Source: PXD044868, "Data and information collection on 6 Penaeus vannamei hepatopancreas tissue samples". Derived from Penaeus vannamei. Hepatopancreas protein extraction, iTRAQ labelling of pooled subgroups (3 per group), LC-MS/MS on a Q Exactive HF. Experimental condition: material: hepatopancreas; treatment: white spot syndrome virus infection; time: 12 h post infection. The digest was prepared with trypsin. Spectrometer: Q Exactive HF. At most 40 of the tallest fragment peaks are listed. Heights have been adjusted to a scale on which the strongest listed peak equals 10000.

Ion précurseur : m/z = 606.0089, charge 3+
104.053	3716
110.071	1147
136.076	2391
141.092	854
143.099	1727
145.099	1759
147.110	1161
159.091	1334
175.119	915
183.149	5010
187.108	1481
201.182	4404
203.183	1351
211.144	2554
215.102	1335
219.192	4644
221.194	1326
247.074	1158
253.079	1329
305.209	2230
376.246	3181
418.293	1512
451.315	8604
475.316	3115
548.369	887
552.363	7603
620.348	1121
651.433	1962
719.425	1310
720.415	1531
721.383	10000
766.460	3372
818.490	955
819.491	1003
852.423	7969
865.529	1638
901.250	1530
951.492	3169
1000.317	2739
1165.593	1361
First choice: [+304.2054]-AVMDMVVDVTK[+304.2054] - very high
Formula: C65[13C]14H138N18[15N]2O23S2 | Intensity explained: 58% | Backbone bonds with an ion: 9 of 10 | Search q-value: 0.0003 | Precursor neutral mass: 1815.005 Da | Order not fixed by the main ion series: M3-D4
Fragment annotation:
- 104.053: imm M
- 187.108: int VD-CO
- 215.102: int VD
- 247.074: int MD
- 305.209: tag ion
- 376.246: b1
- 451.315: y1
- 475.316: b2
- 552.363: y2
- 651.433: y3
- 721.383: b4
- 766.460: y4
- 852.423: b5
- 865.529: y5
- 951.492: b6
- 1165.593: b8